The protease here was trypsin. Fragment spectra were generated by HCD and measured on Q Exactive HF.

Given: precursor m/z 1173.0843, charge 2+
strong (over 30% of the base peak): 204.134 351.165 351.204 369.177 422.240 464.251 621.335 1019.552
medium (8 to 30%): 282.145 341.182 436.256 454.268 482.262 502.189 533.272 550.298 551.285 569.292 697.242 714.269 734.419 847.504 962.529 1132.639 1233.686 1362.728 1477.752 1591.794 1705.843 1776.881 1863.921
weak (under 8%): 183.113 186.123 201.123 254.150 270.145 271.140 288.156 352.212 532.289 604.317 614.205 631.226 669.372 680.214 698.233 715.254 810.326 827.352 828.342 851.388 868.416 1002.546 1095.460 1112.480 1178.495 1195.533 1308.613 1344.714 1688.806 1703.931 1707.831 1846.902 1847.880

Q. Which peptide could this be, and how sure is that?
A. [Gln->pyro-Glu]-QVASISANNDETIGDLIAQAFGK (99%)

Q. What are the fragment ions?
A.
y2	204.134
y3	351.204
y4	422.240
y5	550.298
y6	621.335
y7	734.419
y8	847.504
y9	962.529
y10	1019.552
y11	1132.639
y12	1233.686
y13	1362.728
y14	1477.752
y15	1591.794
y16	1705.843
y17	1776.881
y18	1863.921
b3	282.145
b4	369.177
b5	482.262
b6	569.292
b9	868.416
b11	1112.480
y2-H2O	186.123
y5-NH3	533.272
y13-H2O	1344.714
y16-NH3	1688.806
b4-H2O	351.165
b5-H2O	464.251
b6-H2O	551.285
b9-NH3	851.388
b11-NH3	1095.460
b12-H2O	1195.533
b13-H2O	1308.613
a2	183.113
a3	254.150
a4	341.182
a5	454.268
SI internal	201.123
SIS-H2O internal	270.145
AQA internal	271.140
SIS internal	288.156

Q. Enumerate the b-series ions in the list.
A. b3, b4, b5, b6, b9 and b11.